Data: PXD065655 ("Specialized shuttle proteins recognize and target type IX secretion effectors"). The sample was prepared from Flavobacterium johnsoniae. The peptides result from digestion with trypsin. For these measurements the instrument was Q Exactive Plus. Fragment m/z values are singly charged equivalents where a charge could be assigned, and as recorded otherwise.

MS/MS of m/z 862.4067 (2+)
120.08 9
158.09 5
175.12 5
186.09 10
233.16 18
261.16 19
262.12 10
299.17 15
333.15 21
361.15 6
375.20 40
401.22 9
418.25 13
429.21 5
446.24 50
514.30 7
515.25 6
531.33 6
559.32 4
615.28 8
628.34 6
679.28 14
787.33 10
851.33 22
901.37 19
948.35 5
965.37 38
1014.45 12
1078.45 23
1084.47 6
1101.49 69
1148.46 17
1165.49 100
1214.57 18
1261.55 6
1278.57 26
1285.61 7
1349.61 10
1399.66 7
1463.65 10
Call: IFNAISLNGDNM[+15.9949]NER 0.99
Calculated mass: 1722.7995 Da
Error: -0.4 ppm
Explained intensity: 95%
Species: Flavobacterium johnsoniae
Assignments:
120.08 9 imm. F
158.09 5 y1-NH3
175.12 5 y1
186.09 10 internal NA
233.16 18 a2
261.16 19 b2
262.12 10 internal FN
299.17 15 internal NAI
333.15 21 internal FNA
361.15 6 none
375.20 40 b3
401.22 9 none
418.25 13 a4
429.21 5 b4-NH3
446.24 50 b4
514.30 7 none
515.25 6 none
531.33 6 a5
559.32 4 b5
615.28 8 y5-CH4SO
628.34 6 b6-H2O
679.28 14 y5
787.33 10 y7-CH4SO
851.33 22 y7
901.37 19 y8-CH4SO
948.35 5 y8-NH3
965.37 38 y8
1014.45 12 y9-CH4SO
1078.45 23 y9
1084.47 6 none
1101.49 69 y10-CH4SO
1148.46 17 y10-NH3
1165.49 100 y10
1214.57 18 y11-CH4SO
1261.55 6 y11-NH3
1278.57 26 y11
1285.61 7 y12-CH4SO
1349.61 10 y12
1399.66 7 y13-CH4SO
1463.65 10 y13